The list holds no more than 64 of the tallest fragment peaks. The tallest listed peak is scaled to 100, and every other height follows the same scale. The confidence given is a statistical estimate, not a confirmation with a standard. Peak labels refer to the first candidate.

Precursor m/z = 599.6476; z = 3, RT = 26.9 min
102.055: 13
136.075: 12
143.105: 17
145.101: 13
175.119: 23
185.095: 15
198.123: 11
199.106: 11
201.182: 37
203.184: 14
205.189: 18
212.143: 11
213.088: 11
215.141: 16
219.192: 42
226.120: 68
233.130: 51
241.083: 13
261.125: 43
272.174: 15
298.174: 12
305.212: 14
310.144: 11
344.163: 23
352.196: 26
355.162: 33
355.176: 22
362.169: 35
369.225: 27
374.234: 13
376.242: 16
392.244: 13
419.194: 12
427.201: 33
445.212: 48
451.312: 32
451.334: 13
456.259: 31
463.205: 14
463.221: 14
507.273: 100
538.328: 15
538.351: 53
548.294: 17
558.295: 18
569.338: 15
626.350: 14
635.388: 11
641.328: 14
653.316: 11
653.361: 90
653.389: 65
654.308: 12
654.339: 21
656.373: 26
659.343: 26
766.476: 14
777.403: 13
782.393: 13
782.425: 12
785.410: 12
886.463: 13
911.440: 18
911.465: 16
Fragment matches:
102.055,Imm-E
175.119,y1
272.174,y2
298.174,int. LSP
305.212,intact tag
352.196,y3-NH3
369.225,y3
392.244,b1
456.259,y4
507.273,b2
569.338,y5
626.350,a3
654.339,b3
656.373,y6
782.393,b4
785.410,y7
886.463,y8
911.440,b5
Assignment: (itraq8)-SDFQETESLSPPR - secure
Elemental formula: C70[13C]7H121N20[15N]O28
Mass error: +17.5 ppm
Backbone bonds with an ion: 12 of 12
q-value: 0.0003
Protein match: Thymopoietin (TMPO, A0ABI7Z603)
Position in protein: 414-426
Species: Felis catus
Precursor neutral mass: 1795.921 Da

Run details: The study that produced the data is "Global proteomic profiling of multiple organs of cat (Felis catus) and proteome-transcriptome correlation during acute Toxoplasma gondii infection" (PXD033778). Derived from Felis catus. Conditions of this sample: time: 7 days post-infection. Protein cleavage by trypsin. Spectra were acquired on TripleTOF 5600.